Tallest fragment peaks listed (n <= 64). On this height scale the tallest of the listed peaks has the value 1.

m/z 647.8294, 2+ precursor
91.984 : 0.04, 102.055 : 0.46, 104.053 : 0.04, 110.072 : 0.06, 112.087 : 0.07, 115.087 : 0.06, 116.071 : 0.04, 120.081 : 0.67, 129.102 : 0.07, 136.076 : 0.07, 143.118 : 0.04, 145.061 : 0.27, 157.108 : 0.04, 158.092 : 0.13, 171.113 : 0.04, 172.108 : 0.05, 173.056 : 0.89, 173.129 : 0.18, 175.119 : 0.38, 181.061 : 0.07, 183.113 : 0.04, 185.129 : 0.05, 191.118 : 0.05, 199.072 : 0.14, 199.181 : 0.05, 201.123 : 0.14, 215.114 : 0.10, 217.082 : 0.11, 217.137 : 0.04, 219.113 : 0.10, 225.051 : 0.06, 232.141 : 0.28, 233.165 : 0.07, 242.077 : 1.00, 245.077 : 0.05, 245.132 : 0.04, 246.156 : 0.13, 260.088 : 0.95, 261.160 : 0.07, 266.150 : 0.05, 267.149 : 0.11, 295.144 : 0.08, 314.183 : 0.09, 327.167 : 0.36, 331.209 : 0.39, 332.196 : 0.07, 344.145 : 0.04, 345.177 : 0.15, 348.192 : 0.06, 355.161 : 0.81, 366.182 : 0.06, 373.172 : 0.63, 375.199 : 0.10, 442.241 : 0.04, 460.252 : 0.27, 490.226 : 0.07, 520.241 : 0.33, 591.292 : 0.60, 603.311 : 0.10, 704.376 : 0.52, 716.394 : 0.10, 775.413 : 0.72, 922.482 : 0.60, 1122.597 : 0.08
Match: [+43.0058]-ESLFAIMEVGR (0.90)
Mods: carbamylation on the N-terminus
Formula: C56H91N15O18S
Calculated monoisotopic mass: 1293.6387 Da
Explained intensity: 84%
Bonds covered: 10 of 10
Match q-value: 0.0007
Order taken from the database: none
Matched peaks: immonium E = 102.055, immonium M = 104.053, immonium R-NH3 = 112.087, immonium F = 120.081, a1 = 145.061, y1-H2O = 157.108, y1-NH3 = 158.092, b1 = 173.056, internal SL-CO = 173.129, y1 = 175.119, internal SL-H2O = 183.113, internal AI = 185.129, internal FA-CO = 191.118, internal SL = 201.123, y2-NH3 = 215.114, internal IM-CO = 217.137, internal FA = 219.113, y2 = 232.141, internal LF-CO = 233.165, b2-H2O = 242.077, internal IM = 245.132, b2 = 260.088, internal LF = 261.160, y3-NH3 = 314.183, y3 = 331.209, internal LFA = 332.196, a3 = 345.177, internal SLF = 348.192, b3-H2O = 355.161, b3 = 373.172, y4-H2O = 442.241, y4 = 460.252, b4 = 520.241, y5 = 591.292, y6 = 704.376, y7 = 775.413, y8 = 922.482, y10 = 1122.597

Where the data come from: The sample was digested using trypsin. MS/MS on Q Exactive, fragmentation by HCD.